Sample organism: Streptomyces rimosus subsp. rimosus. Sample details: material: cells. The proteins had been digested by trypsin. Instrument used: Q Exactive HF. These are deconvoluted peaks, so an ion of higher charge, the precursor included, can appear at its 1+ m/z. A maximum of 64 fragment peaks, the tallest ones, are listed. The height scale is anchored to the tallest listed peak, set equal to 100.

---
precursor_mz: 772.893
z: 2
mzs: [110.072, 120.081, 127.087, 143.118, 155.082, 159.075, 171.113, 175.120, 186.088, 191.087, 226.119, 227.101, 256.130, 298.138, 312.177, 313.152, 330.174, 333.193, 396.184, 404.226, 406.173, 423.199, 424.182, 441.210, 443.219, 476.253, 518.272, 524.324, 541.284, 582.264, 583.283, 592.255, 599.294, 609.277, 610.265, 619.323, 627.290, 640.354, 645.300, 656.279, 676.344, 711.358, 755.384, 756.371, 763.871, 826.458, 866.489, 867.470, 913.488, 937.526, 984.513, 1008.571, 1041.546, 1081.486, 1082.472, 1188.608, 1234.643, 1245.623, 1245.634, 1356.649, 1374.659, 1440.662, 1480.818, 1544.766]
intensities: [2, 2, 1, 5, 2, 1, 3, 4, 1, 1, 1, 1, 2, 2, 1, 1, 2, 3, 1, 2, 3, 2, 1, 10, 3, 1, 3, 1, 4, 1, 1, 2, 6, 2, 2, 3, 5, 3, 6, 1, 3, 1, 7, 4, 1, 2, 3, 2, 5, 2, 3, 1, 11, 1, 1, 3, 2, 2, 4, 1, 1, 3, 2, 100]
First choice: GIEGFGASSVVHTQR
Chance of being right: 99%
PTMs: none | Molecular formula: C66H105N21O22 | Cleavages seen: 10 of 14 | Protein: DUF190 domain-containing protein (SRIMR7_13145, A0ABY3YYH1) | Protein positions: 47-61 | Observed mass: 1543.771 Da
What each peak is:
175.120 → y_1
404.226 → y_3
541.284 → y_4
640.354 → y_5
826.458 → y_7
913.488 → y_8
1041.546 → y_10
1188.608 → y_11
1245.634 → y_12
171.113 → b_2
143.118 → a_2
110.072 → imm. H
120.081 → imm. F